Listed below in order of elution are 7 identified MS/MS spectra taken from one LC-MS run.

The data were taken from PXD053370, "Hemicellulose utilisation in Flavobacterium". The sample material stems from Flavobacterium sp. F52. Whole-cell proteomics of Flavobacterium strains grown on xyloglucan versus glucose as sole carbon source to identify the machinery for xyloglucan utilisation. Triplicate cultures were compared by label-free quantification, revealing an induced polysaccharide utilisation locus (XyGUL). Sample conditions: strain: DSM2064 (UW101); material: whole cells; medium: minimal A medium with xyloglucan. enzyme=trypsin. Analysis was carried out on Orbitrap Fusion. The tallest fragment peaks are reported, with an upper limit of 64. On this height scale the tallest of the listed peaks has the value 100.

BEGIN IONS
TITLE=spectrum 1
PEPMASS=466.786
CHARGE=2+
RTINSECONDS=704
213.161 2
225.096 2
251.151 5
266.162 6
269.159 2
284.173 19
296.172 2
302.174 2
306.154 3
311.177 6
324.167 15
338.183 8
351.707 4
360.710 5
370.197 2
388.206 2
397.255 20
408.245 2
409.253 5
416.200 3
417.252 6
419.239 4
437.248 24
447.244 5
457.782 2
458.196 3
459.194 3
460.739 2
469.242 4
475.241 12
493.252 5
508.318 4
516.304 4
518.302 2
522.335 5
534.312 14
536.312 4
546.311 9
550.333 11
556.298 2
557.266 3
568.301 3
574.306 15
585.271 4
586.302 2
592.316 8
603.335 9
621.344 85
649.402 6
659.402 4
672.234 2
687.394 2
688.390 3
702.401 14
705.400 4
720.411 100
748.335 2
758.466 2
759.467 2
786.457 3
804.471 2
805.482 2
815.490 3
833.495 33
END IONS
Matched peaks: 284.173 [y2]; 397.255 [y3]; 534.312 [y4]; 621.344 [y5]; 311.177 [y5++]; 720.411 [y6]; 360.710 [y6++]; 833.495 [y7]; 417.252 [y7++]; 213.161 [b2]; 536.312 [b5]; 649.402 [b6]; 786.457 [b7]; 266.162 [y2-H2O]; 516.304 [y4-H2O]; 603.335 [y5-H2O]; 302.174 [y5-H2O++]; 702.401 [y6-H2O]; 351.707 [y6-H2O++]; 815.490 [y7-H2O]; 408.245 [y7-H2O++]; 518.302 [b5-H2O]; 508.318 [a5]; 758.466 [a7]; 457.782 [p-H2O++]; 225.096 [int(SH)]; 251.151 [int(HL)]; 306.154 [int(VSH-H2O)]; 324.167 [int(VSH)]; 338.183 [int(SHL)]; 388.206 [int(HLH)]; 437.248 [int(LVSH)]; 475.241 [int(SHLH)]
Best hit: VLVSHLHK
Estimated confidence: firm
Explained intensity: 77%
Protein: Metallo-beta-lactamase superfamily protein (BB050_00594, A0AAC9CZ69)
Observed mass: 931.557 Da

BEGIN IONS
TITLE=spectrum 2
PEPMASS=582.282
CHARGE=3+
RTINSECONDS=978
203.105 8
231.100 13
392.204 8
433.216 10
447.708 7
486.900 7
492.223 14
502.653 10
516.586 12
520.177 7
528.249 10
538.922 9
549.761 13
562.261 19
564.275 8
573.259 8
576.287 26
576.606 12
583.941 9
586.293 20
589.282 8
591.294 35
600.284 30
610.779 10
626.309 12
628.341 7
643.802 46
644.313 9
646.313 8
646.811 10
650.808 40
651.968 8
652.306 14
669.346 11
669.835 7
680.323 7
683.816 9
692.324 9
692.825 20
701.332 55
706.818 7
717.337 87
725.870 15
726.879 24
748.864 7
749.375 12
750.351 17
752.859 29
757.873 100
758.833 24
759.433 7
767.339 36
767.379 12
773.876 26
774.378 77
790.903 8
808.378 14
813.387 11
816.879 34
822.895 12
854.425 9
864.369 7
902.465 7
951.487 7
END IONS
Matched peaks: 951.487 [y8]; 549.761 [y9++]; 600.284 [y10++]; 650.808 [y11++]; 701.332 [y12++]; 757.873 [y13++]; 692.324 [y12-H2O++]; 692.825 [y12-NH3++]; 725.870 [y13-CH4SO++]; 748.864 [y13-H2O++]; 813.387 [y14-H2O++]; 203.105 [a2]; 576.606 [p-NH3+++]
Best hit: TELTTTM(+15.99)TEKESVMK
Estimated confidence: good
Explained intensity: 28%
Observed mass: 1743.824 Da

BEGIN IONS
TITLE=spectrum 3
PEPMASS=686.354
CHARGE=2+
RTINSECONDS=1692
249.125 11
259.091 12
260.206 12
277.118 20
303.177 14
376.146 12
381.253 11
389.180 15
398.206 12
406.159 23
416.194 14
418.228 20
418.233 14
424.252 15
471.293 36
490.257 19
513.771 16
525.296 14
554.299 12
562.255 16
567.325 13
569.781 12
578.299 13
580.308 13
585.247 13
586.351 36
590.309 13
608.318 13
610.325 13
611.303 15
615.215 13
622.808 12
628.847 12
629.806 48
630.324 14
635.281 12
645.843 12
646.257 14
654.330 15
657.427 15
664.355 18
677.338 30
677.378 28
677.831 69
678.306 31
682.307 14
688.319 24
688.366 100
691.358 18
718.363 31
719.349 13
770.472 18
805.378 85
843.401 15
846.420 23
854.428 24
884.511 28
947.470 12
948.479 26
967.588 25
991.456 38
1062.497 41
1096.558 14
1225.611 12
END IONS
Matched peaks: 303.177 [y2]; 805.378 [y8]; 991.456 [y9]; 1062.497 [y10]; 629.806 [y12++]; 381.253 [b4]; 567.325 [b5]; 677.338 [p-H2O++]; 677.831 [p-NH3++]; 416.194 [int(AWSA)]
Best hit: LPVAWSASAADQR
Estimated confidence: good
Explained intensity: 26%
Observed mass: 1370.693 Da
Looks chimeric with: FEELYTDSQLK, 2+, precursor 686.83. Ions: 277.118 [b2]; 406.159 [b3]; 590.309 [y5]; 682.307 [b5]; 691.358 [y6]; 854.428 [y7]

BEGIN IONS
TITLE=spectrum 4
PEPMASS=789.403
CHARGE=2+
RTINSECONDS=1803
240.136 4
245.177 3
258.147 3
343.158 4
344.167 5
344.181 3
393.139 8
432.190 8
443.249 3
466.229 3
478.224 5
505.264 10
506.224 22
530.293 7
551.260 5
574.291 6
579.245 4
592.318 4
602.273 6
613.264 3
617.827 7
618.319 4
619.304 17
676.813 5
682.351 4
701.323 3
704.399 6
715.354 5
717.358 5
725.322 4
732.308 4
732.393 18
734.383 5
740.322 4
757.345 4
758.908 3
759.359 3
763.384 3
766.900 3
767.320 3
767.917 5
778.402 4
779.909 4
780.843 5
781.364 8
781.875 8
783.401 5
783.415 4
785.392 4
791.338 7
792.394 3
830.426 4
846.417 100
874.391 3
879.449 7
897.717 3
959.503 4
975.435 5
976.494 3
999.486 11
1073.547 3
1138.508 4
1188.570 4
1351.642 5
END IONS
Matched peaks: 846.417 [y8]; 959.503 [y9]; 1073.547 [y10]; 1188.570 [y11]; 1351.642 [y12]; 505.264 [b4]; 619.304 [b5]; 732.393 [b6]; 602.273 [b5-NH3]; 704.399 [a6]; 343.158 [int(DNI)]; 393.139 [int(YDN)]; 506.224 [int(IYDN)]
Best hit: IIYDNIPTDVEASK
Estimated confidence: good
Explained intensity: 47%
Observed mass: 1576.791 Da

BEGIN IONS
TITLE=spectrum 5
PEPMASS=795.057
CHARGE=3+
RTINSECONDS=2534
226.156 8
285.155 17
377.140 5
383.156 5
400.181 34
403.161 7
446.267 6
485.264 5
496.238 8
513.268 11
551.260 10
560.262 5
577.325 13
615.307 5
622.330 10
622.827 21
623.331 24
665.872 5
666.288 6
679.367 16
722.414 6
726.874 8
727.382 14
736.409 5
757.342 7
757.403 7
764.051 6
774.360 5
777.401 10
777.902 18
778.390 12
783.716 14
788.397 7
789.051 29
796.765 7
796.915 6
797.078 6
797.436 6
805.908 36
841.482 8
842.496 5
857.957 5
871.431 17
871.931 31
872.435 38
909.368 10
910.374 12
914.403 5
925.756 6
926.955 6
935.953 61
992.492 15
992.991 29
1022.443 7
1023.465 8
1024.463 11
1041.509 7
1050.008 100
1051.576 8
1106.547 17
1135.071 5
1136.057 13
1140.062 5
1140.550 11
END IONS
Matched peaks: 446.267 [y4]; 726.874 [y12++]; 777.401 [y13++]; 805.908 [y14++]; 871.431 [y15++]; 935.953 [y16++]; 992.492 [y17++]; 1050.008 [y18++]; 1106.547 [y19++]; 1135.071 [y20++]; 285.155 [b3]; 400.181 [b4]; 513.268 [b5]; 796.915 [y14-H2O++]; 926.955 [y16-H2O++]; 1041.509 [y18-NH3++]; 383.156 [b4-NH3]; 496.238 [b5-NH3]; 914.403 [b9-NH3]; 789.051 [p-H2O+++]; 226.156 [int(PK)]; 727.382 [y12++ 13C]; 871.931 [y15++ 13C]; 872.435 [y15++ 13C2]; 992.991 [y17++ 13C]
Best hit: NGLDIEMGTPKPFNEFFLADK
Estimated confidence: firm
Explained intensity: 60%
Observed mass: 2382.149 Da

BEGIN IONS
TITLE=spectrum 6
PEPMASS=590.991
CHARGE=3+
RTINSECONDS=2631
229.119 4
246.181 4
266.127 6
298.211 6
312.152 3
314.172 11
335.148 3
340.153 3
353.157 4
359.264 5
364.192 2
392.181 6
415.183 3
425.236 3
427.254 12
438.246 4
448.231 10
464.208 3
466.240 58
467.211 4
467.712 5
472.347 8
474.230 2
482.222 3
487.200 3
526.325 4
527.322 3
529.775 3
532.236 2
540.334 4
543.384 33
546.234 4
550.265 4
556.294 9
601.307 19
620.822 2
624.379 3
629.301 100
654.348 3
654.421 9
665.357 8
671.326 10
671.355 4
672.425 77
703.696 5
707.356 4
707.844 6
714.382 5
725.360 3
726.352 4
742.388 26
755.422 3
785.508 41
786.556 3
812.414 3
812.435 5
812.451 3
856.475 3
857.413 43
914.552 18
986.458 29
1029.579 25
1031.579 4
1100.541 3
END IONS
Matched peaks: 246.181 [y2]; 359.264 [y3]; 472.347 [y4]; 543.384 [y5]; 672.425 [y6]; 785.508 [y7]; 914.552 [y8]; 1029.579 [y9]; 266.127 [b2]; 353.157 [b3]; 466.240 [b4]; 629.301 [b5]; 742.388 [b6]; 857.413 [b7]; 986.458 [b8]; 550.265 [b9++]; 654.421 [y6-H2O]; 335.148 [b3-H2O]; 448.231 [b4-H2O]; 725.360 [b6-NH3]; 438.246 [a4]; 601.307 [a5]; 229.119 [int(LD)]; 298.211 [int(ALL)]; 314.172 [int(LEA)]; 392.181 [int(YLD)]; 427.254 [int(LEAL)]; 487.200 [int(DELE)]
Best hit: HQSLYLDELEALLVK
Estimated confidence: firm
Explained intensity: 80%
Observed mass: 1769.951 Da

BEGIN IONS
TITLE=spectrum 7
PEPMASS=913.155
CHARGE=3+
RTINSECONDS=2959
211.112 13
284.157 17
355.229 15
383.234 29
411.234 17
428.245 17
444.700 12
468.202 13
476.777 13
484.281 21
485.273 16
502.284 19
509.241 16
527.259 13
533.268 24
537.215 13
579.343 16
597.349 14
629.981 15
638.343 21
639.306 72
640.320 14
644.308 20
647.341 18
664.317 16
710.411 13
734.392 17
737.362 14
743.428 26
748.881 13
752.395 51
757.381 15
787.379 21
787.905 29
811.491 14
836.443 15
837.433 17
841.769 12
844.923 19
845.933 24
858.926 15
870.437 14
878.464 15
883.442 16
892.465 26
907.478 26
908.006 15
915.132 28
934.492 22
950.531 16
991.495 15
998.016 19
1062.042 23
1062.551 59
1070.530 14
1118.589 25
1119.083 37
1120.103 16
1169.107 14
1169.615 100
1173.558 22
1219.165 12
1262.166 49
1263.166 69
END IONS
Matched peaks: 639.306 [y6]; 752.395 [y7]; 950.531 [y9]; 710.411 [y13++]; 998.016 [y18++]; 1062.042 [y19++]; 1118.589 [y20++]; 1169.107 [y21++]; 1262.166 [y23++]; 841.769 [y23+++]; 502.284 [b5]; 743.428 [b7]; 844.923 [b15++]; 734.392 [y7-H2O]; 284.157 [b3-H2O]; 383.234 [b4-H2O]; 484.281 [b5-H2O]; 597.349 [b6-H2O]; 907.478 [p-NH3+++]; 1119.083 [y20++ 13C]
Best hit: TISVTLQEETSELKEVVVIGYGSQK
Estimated confidence: good
Explained intensity: 36%
Observed mass: 2736.443 Da